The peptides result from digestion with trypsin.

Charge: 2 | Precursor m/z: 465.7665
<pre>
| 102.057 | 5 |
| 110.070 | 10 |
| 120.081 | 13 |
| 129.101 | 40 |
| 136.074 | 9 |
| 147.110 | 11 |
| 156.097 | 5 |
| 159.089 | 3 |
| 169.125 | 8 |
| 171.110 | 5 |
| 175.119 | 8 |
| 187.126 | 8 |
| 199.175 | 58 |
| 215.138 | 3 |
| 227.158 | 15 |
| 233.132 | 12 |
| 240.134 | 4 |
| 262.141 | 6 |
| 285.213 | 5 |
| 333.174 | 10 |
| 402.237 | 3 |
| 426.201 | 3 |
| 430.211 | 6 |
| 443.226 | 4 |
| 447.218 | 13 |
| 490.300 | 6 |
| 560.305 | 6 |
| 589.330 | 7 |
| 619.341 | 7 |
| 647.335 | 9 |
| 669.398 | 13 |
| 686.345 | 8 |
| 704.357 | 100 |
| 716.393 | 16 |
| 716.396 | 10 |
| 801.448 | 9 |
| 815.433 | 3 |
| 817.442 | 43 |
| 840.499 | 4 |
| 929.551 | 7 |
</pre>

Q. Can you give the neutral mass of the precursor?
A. 929.518 Da, from (m/z − 1.00728) × 2.

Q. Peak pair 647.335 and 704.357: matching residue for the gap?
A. The residue matching the gap of 57.022 is glycine (G), residue mass 57.021.

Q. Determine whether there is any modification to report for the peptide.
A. No, there is none to report.

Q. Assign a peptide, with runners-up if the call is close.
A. ILGSLNADK
Reliability: 99%

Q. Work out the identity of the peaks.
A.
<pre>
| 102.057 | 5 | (unassigned)
| 110.070 | 10 | (unassigned)
| 120.081 | 13 | (unassigned)
| 129.101 | 40 | (y1-H2O)
| 136.074 | 9 | (unassigned)
| 147.110 | 11 | (y1)
| 156.097 | 5 | (unassigned)
| 159.089 | 3 | (unassigned)
| 169.125 | 8 | (unassigned)
| 171.110 | 5 | (unassigned)
| 175.119 | 8 | (unassigned)
| 187.126 | 8 | (unassigned)
| 199.175 | 58 | (unassigned)
| 215.138 | 3 | (unassigned)
| 227.158 | 15 | (unassigned)
| 233.132 | 12 | (unassigned)
| 240.134 | 4 | (unassigned)
| 262.141 | 6 | (y2)
| 285.213 | 5 | (unassigned)
| 333.174 | 10 | (y3)
| 402.237 | 3 | (unassigned)
| 426.201 | 3 | (unassigned)
| 430.211 | 6 | (unassigned)
| 443.226 | 4 | (unassigned)
| 447.218 | 13 | (y4)
| 490.300 | 6 | (unassigned)
| 560.305 | 6 | (y5)
| 589.330 | 7 | (unassigned)
| 619.341 | 7 | (unassigned)
| 647.335 | 9 | (y6)
| 669.398 | 13 | (b7)
| 686.345 | 8 | (y7-H2O)
| 704.357 | 100 | (y7)
| 716.393 | 16 | (unassigned)
| 716.396 | 10 | (unassigned)
| 801.448 | 9 | (unassigned)
| 815.433 | 3 | (unassigned)
| 817.442 | 43 | (y8)
| 840.499 | 4 | (unassigned)
| 929.551 | 7 | (unassigned)
</pre>

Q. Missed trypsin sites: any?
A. The peptide contains none.